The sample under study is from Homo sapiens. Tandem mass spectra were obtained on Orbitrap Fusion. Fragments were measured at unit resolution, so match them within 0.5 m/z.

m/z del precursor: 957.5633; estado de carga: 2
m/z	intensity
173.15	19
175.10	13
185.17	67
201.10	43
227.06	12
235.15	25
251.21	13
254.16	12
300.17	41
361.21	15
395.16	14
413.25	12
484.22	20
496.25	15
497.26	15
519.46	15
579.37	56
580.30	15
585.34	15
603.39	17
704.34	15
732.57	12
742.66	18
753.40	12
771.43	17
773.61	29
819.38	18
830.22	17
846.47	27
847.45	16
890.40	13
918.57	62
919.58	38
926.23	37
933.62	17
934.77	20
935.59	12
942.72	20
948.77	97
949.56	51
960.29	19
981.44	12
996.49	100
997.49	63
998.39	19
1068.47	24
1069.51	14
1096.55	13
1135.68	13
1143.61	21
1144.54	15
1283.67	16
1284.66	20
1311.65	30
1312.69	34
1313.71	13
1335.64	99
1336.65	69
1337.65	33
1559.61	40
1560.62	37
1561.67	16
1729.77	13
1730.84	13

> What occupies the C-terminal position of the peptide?
R (arginine).

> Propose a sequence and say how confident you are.
SIVIR(+10)PLEPQPAPHLAR(+10)
Confidence in the match: 99%

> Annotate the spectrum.
173.15 is a2, 185.17 is y1, 201.10 is b2, 300.17 is b3, 395.16 is b4-H2O, 413.25 is b4, 579.37 is b5, 580.30 is b5 13C, 585.34 is y5-H2O, 603.39 is y5, 753.40 is y7-H2O, 771.43 is y7, 773.61 is b14^2+, 918.57 is b8, 919.58 is b8 13C, 948.77 is p-H2O^2+, 996.49 is y9, 997.49 is y9 13C, 1143.61 is b10, 1144.54 is b10 13C, 1311.65 is b12, 1335.64 is y12, 1336.65 is y12 13C

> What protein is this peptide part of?
116 kDa U5 small nuclear ribonucleoprotein component (EFTUD2, Q15029), residues 915 to 931.